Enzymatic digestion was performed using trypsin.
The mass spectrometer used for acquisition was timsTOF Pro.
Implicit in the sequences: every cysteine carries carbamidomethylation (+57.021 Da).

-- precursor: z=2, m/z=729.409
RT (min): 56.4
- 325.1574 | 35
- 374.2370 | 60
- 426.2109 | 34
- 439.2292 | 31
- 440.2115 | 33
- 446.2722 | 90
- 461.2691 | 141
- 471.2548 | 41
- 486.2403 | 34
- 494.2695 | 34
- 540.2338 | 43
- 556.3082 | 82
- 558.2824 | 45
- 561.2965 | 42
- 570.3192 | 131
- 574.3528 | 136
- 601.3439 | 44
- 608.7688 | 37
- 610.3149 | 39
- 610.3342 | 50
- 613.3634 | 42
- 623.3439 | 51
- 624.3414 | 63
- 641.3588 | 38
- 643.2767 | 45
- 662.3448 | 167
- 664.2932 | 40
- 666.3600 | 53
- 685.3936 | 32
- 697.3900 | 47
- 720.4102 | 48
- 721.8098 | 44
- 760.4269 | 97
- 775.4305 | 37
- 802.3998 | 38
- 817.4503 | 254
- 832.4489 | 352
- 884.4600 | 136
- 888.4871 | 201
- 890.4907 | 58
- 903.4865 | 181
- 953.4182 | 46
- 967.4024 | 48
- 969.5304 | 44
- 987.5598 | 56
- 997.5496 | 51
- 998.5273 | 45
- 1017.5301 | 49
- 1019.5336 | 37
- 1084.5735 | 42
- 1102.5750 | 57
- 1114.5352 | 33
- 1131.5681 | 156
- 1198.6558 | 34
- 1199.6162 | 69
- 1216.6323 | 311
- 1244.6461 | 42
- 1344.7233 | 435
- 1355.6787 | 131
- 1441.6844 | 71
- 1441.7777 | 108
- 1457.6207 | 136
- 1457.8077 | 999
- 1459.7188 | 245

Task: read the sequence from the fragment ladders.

With m/z 729.409 and charge 2+, the precursor has a neutral mass of 1456.803 Da.

y ions: C-terminus first, starting mass water plus a proton (19.018):
y? 374.2370: +355.2192 = an open gap
y? 461.2691: +87.0321 = S
y? 574.3528: +113.0837 = L/I
y? 760.4269: +186.0741 = W
y? 817.4503: +57.0234 = G
y? 888.4871: +71.0368 = A
y? 987.5598: +99.0727 = V
y? 1102.5750: +115.0152 = D
y? 1216.6323: +114.0573 = N
y? 1344.7233: +128.0910 = K
From the final y ion to the whole peptide (MH+): 113.09 = L/I

The b-ion series, read from the N-terminus, with a start of 1.007 (one proton):
b? 471.2548: +470.2475 = an open gap
b? 570.3192: +99.0644 = V
b? 641.3588: +71.0396 = A
b? 884.4600: +243.1012 = a gap that could be D + Q, or E + N, or G + W
b? 997.5496: +113.0896 = L/I
b? 1084.5735: +87.0239 = S
What is left from the last b ion to MH+ less water: 355.23 = an open gap

These singly charged ions give only part of the sequence: LKNDVAGWLS[355.2192]. Read L as L or I.

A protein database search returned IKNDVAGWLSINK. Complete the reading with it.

355.2192: INK, 355.222 by calculation
Peptide mass: 1456.804 Da (calculated).

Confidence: almost certain, 99%
Fragment annotation: 374.24 is y3+ | 461.27 is y4+ | 471.25 is b4+ | 570.32 is b5+ | 574.35 is y5+ | 613.36 is a6+ | 623.34 is b6-H2O+ | 624.34 is b6-NH3+ | 641.36 is b6+ | 720.41 is precursor-H2O++ | 760.43 is y6+ | 817.45 is y7+ | 884.46 is b8+ | 888.49 is y8+ | 987.56 is y9+ | 997.55 is b9+ | 1084.57 is b10+ | 1102.58 is y10+ | 1199.62 is y11-NH3+ | 1216.63 is y11+ | 1344.72 is y12+ | 1457.81 is precursor+